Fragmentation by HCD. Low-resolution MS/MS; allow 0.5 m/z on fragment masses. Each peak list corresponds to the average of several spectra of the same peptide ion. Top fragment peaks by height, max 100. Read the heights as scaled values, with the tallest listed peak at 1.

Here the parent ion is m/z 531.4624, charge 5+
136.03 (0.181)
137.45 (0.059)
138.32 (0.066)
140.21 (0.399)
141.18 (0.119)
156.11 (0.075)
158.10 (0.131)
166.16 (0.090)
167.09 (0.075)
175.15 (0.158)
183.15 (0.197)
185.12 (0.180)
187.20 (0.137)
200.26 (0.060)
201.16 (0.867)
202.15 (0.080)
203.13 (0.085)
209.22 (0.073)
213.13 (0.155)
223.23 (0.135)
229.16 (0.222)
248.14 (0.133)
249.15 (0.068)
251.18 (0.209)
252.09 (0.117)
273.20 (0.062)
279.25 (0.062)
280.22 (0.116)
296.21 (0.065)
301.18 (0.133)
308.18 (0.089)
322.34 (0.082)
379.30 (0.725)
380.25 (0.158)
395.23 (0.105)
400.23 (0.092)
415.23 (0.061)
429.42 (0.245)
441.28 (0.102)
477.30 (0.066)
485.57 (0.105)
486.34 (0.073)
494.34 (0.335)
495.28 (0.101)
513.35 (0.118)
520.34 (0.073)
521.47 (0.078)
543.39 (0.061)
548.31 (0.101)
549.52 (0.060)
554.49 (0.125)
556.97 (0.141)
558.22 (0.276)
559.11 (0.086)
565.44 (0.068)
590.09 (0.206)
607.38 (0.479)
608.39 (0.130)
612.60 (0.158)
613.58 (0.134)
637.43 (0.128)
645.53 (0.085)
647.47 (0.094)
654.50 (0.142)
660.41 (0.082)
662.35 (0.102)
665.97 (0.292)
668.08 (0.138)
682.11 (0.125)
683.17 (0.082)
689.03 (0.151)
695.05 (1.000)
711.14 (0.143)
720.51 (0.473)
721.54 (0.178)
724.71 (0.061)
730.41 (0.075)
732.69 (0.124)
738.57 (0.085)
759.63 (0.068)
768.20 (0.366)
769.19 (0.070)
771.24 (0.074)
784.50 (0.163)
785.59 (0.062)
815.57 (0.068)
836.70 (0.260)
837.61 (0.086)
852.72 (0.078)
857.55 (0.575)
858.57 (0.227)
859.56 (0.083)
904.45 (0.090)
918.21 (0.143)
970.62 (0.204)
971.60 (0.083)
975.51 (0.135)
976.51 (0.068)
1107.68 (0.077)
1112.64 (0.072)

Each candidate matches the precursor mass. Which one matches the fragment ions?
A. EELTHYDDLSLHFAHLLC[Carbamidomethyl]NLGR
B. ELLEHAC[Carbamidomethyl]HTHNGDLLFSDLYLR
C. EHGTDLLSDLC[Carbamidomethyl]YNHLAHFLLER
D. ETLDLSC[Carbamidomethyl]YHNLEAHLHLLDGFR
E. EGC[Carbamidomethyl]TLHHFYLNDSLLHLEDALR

D, that is, ETLDLSC[Carbamidomethyl]YHNLEAHLHLLDGFR. b and y ions that find a matching peak: 10 for A, 7 for B, 10 for C, 26 for D and 6 for E.

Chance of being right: 99%
Assigned peaks:
imm Y: 136.03
y1: 175.15
a2: 203.13
b2-H2O: 213.13
y2: 322.34
y3: 379.30
y3 isotope: 380.25
y7 2+: 429.42
b4-H2O: 441.28
y4-NH3: 477.30
y4: 494.34
y4 isotope: 495.28
y10 2+: 590.09
y5: 607.38
y5 isotope: 608.39
y11-H2O 2+ or b16 3+: 645.53
y11 2+: 654.50
y17 3+: 695.05
y12 2+: 711.14
y6: 720.51
y6 isotope: 721.54
b12 2+: 738.57
y13 2+: 768.20
y14 2+: 836.70
y7: 857.55
y7 isotope: 858.57
y15 2+: 918.21
y8: 970.62
y8 isotope: 971.60
y9: 1107.68